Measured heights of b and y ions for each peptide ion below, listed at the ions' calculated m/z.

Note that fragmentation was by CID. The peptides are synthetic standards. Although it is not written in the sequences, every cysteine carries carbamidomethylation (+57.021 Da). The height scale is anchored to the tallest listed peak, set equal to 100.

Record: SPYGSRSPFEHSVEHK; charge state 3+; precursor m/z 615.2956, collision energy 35
185.092	5	b2+
207.111	1	y3++
284.172	15	y2+
300.161	1	y5++
324.659	1	b6++
348.155	8	b3+
368.175	2	b7++
368.690	13	y6++
405.177	2	b4+
413.214	5	y3+
416.701	2	b8++
433.212	3	y7++
490.235	6	b9++
492.209	2	b5+
506.746	6	y8++
512.283	8	y4+
554.757	23	b10++
599.315	42	y5+
623.286	13	b11++
648.310	5	b6+
666.802	13	b12++
676.839	4	y11++
716.336	10	b13++
720.355	8	y12++
735.342	6	b7+
736.374	17	y6+
748.866	69	y13++
780.857	100	b14++
830.397	89	y14++
832.395	3	b8+
849.387	100	b15++
865.416	5	y7+
878.924	5	y15++
979.463	6	b9+
1012.485	3	y8+
1108.506	14	b10+
1109.537	12	y9+
1196.569	1	y10+
1245.565	1	b11+
1332.597	1	b12+
1560.708	1	b14+

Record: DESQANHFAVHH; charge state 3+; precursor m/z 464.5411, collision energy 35
147.071	1	y2++
156.077	5	y1+
232.124	1	y4++
245.077	27	b2+
293.136	1	y2+
305.658	1	y5++
332.109	3	b3+
374.188	3	y6++
391.657	1	b7++
392.204	3	y3+
431.209	11	y7++
460.167	1	b4+
463.241	1	y4+
465.191	1	b8++
466.728	1	y8++
500.710	1	b9++
530.757	12	y9++
574.273	100	y10++
610.310	6	y5+
618.773	5	b11++
638.794	1	y11++
645.247	2	b6+
747.369	1	y6+
782.306	1	b7+
861.411	1	y7+
929.375	1	b8+
932.449	1	y8+
1000.412	1	b9+
1099.480	1	b10+

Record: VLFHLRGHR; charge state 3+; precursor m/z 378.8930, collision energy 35
156.593	1	y2++
175.119	1	y1+
185.103	12	y3++
213.160	6	b2+
249.147	1	b4++
263.154	1	y4++
305.689	1	b5++
312.178	1	y2+
319.696	2	y5++
369.199	1	y3+
388.225	5	y6++
412.250	1	b7++
461.760	100	y7++
480.780	1	b8++
497.287	1	b4+
518.302	14	y8++
525.300	1	y4+
610.371	1	b5+
638.385	1	y5+
766.472	1	b6+
823.494	1	b7+

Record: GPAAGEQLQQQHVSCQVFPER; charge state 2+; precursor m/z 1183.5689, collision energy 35
354.177	1	b5+
401.214	19	y3+
483.220	1	b6+
548.283	27	y4+
611.278	3	b7+
623.302	1	b12++
629.803	1	y10++
647.351	9	y5+
716.352	1	b14++
724.362	4	b8+
757.862	2	y12++
775.410	9	y6+
796.368	1	b15++
821.891	1	y13++
852.421	5	b9+
878.433	2	y14++
909.931	1	b17++
935.440	18	y7+
980.480	6	b10+
1006.984	3	y16++
1022.472	100	y8+
1031.992	1	b19++
1071.013	42	y18++
1096.513	1	b20++
1106.532	24	y19++
1108.538	9	b11+
1121.541	39	y9+
1155.058	5	y20++
1245.597	23	b12+
1258.600	56	y10+
1344.666	66	b13+
1386.658	28	y11+
1431.698	10	b14+
1514.717	29	y12+
1591.728	7	b15+
1642.775	24	y13+
1719.787	8	b16+
1755.859	14	y14+
1818.855	27	b17+
1883.918	4	y15+
1965.924	39	b18+

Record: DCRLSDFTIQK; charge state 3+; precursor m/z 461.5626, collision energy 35
138.089	1	y2++
147.113	7	y1+
194.631	1	y3++
216.587	4	b3++
245.155	8	y4++
273.129	10	b4++
275.171	6	y2+
276.065	10	b2+
316.645	38	b5++
318.689	30	y5++
374.158	56	b6++
376.203	14	y6++
388.255	46	y3+
419.719	12	y7++
432.166	18	b3+
447.692	38	b7++
476.261	3	y8++
489.303	100	y4+
498.216	15	b8++
545.250	47	b4+
554.311	27	y9++
554.758	36	b9++
618.788	16	b10++
632.282	19	b5+
634.327	7	y10++
636.372	43	y5+
747.309	25	b6+
751.398	39	y6+
838.430	13	y7+
894.377	7	b7+
951.515	1	y8+
995.425	4	b8+
1107.616	1	y9+
1108.509	1	b9+